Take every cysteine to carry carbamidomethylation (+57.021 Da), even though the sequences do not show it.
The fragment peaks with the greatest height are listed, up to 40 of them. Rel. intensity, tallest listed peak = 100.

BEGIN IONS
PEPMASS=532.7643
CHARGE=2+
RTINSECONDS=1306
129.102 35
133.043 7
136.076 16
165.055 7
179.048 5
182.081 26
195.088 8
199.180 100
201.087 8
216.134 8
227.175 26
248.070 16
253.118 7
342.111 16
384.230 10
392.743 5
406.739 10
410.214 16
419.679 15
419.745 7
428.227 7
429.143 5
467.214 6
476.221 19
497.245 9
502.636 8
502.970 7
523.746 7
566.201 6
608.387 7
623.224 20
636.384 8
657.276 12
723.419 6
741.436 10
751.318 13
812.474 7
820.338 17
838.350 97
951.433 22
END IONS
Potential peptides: {"LLSKGHSCY": "confident"}
Calculated monoisotopic mass: 1063.5121 Da
Mass error: +1.9 ppm
Share of listed intensity explained: 75%
Protein: Small ribosomal subunit protein eS6 (RPS6, P62753)
Observed mass: 1063.514 Da
Residues whose order the peaks leave open: none
Labelled peaks: 182.081 y1; 342.111 y2; 429.143 y3; 566.201 y4; 623.224 y5; 751.318 y6; 838.350 y7; 419.679 y7^2+; 951.433 y8; 476.221 y8^2+; 227.175 b2; 636.384 b6; 723.419 b7; 820.338 y7-H2O; 467.214 y8-H2O^2+; 199.180 a2; 608.387 a6; 195.088 internal-GH; 216.134 internal-SK; 248.070 internal-SC; 410.214 internal-SKGH; 133.043 immonium C(cam); 136.076 immonium Y

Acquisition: The sample under study is from Homo sapiens. Sample details: strain: HEK 293T; extract: chymotrypsin digest. Cleavage enzyme: chymotrypsin. MS/MS on Q Exactive, fragmentation by HCD.